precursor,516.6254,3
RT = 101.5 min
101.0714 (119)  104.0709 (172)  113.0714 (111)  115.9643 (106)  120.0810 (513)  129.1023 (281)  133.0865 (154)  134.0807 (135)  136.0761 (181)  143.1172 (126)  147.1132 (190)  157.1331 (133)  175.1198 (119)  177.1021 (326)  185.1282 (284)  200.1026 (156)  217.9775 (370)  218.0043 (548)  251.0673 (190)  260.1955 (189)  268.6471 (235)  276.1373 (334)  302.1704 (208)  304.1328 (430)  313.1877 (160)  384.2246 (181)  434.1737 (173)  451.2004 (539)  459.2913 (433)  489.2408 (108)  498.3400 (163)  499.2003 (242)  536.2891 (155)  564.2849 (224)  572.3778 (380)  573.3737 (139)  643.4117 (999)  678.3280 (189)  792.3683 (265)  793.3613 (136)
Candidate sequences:
  (+57.02)-M(+15.99)VFINNIALAQIK, probability 75%
  something else, probability 25%
Fragment ions: {"643.41": "y6", "451.20": "b3", "120.08": "imm(F)", "459.29": "y4", "304.13": "b2", "572.38": "y5", "276.14": "a2", "185.13": "IA internal", "129.10": "y1-H2O", "792.37": "b6", "564.28": "b4", "147.11": "y1", "260.20": "y2", "678.33": "b5", "384.22": "ALAQ internal", "313.19": "LAQ internal", "200.10": "AQ internal", "536.29": "a4", "157.13": "IA-CO internal", "101.07": "imm(Q)"}

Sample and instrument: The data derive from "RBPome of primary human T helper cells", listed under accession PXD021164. Sample from Homo sapiens. Sample details: material: CD4+ T helper cells (TH0 culture); treatment: UV crosslinking; extract: oligo-dT RNA interactome capture eluate, RNase treated. The digestion used trypsin. For these measurements the instrument was Q Exactive HF and fragmentation was done by HCD.